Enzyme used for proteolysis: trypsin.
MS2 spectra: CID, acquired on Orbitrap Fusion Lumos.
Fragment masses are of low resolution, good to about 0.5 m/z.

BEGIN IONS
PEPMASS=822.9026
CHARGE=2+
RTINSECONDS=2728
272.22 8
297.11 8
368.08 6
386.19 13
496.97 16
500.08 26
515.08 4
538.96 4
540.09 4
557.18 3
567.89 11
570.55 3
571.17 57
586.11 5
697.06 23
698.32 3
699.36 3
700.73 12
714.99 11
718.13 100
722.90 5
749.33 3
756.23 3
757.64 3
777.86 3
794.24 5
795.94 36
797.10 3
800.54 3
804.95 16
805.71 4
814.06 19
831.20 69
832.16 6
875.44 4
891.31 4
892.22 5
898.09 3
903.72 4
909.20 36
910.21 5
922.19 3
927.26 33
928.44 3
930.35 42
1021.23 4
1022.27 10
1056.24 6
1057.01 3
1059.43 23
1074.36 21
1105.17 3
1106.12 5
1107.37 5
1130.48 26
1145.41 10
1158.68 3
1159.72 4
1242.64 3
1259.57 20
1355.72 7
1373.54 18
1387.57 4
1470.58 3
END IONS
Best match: EQGAEAEVIFANNPR, probability 99%
PTMs: none; Calculated monoisotopic mass: 1643.7903 Da; Cleavages seen: 10 of 14; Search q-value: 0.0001; Observed mass: 1643.791 Da; Stretches of unproven order: E1-Q2, G3-E5
Fragment assignments:
  718.13 y6
  831.20 y7
  571.17 y5
  930.35 y8
  909.20 b9-H2O
  927.26 b9
  1130.48 y10
  500.08 y4
  697.06 b7-H2O
  1059.43 y9
  1074.36 b10
  1259.57 y11 or b12
  1373.54 b13
  496.97 b5-H2O
  386.19 y3 or b4
  714.99 b7
  567.89 b6-H2O
  1145.41 b11
  297.11 b3-H2O
  272.22 y2
  1056.24 b10-H2O
  832.16 y7 13C
  586.11 b6
  1387.57 y13
  515.08 b5
  928.44 b9 13C
  1470.58 b14